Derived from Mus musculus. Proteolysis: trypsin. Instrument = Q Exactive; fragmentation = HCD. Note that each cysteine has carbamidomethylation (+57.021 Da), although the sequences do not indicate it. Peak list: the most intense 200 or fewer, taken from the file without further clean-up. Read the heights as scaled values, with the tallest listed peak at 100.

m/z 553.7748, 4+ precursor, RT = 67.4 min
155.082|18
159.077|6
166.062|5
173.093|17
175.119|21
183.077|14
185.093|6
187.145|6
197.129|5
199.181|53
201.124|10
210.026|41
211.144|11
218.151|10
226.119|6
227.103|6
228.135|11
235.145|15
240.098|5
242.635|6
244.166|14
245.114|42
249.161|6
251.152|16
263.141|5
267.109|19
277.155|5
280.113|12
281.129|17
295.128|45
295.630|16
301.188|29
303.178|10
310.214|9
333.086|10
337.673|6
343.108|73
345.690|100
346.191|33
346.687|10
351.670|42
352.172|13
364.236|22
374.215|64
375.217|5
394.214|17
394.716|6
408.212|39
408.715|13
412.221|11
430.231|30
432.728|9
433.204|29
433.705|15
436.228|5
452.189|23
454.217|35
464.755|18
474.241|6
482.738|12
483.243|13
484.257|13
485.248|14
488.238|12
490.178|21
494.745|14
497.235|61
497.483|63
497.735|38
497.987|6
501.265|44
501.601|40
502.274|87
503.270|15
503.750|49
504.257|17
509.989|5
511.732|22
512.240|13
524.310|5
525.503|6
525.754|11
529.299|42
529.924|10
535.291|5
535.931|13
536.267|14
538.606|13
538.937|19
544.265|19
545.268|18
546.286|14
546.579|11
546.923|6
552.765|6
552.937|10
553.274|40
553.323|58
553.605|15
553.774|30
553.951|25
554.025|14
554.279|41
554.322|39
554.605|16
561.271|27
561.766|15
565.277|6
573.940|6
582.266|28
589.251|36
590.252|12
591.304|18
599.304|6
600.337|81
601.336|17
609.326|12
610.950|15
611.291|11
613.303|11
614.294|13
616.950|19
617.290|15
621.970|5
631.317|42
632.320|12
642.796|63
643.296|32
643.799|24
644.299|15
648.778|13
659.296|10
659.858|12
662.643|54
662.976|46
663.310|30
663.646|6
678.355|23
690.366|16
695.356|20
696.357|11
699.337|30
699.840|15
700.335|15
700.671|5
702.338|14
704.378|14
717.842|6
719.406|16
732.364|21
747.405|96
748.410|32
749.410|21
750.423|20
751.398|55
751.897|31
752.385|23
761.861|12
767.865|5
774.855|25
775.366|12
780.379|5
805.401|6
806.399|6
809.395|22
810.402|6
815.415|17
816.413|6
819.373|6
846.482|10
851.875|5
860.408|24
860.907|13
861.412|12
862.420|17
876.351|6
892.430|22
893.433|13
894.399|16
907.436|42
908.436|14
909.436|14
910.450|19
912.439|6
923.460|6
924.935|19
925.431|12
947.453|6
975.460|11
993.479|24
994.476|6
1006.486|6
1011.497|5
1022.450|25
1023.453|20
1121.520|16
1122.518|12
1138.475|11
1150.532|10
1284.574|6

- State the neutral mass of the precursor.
  2211.070 Da, where the mass equals 4 times (m/z − 1.00728).

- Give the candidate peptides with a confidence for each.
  {"LIHEGGAHIYVCGDARNMAK": "99%"}

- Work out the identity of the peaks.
  218.151 -> y2 +AK; 690.366 -> y6; 345.690 -> y6++; 805.401 -> y7 +D; 862.420 -> y8 +G; 1022.450 -> y9 +C; 511.732 -> y9++; 1121.520 -> y10 +V; 561.271 -> y10++; 1284.574 -> y11 +Y; 642.796 -> y11++; 699.337 -> y12++ +I; 767.865 -> y13++ +H; 512.240 -> y13+++; 535.931 -> y14+++ +A; 860.408 -> y16++ +GG; 573.940 -> y16+++; 924.935 -> y17++ +E; 616.950 -> y17+++; 662.643 -> y18+++ +H; 497.235 -> y18++++; 525.503 -> y19++++ +I; 364.236 -> b3 +LIH; 678.355 -> b7; 815.415 -> b8 +H; 408.212 -> b8++; 464.755 -> b9++ +I; 546.286 -> b10++ +Y; 761.861 -> b14++; 621.970 -> b17+++ +ARN; 201.124 -> y2-NH3; 923.460 -> b17-H2O++; 199.181 -> a2; 553.774 -> precursor++++; 333.086 -> int. CGD; 485.248 -> int. AHIY; 346.191 -> y6++ iso1; 408.715 -> b8++ iso1; 497.483 -> y18++++ iso1; 497.735 -> y18++++ iso2; 497.987 -> y18++++ iso3; 525.754 -> y19++++ iso1; 536.267 -> y14+++ iso1; 554.025 -> precursor++++ iso1; 643.296 -> y11++ iso1; 643.799 -> y11++ iso2; 644.299 -> y11++ iso3; 662.976 -> y18+++ iso1; 663.310 -> y18+++ iso2; 663.646 -> y18+++ iso3; 699.840 -> y12++ iso1; 700.335 -> y12++ iso2; 806.399 -> y7 iso1; 816.413 -> b8 iso1; 860.907 -> y16++ iso1; 861.412 -> y16++ iso2; 925.431 -> y17++ iso1; 1023.453 -> y9 iso1; 1122.518 -> y10 iso1
Apparently also in the isolation window: EACFAVEGPK/2 at m/z 554.26, with 244.166 -> y2; 301.188 -> y3; 430.231 -> y4; 529.299 -> y5; 600.337 -> y6; 747.405 -> y7; 907.436 -> y8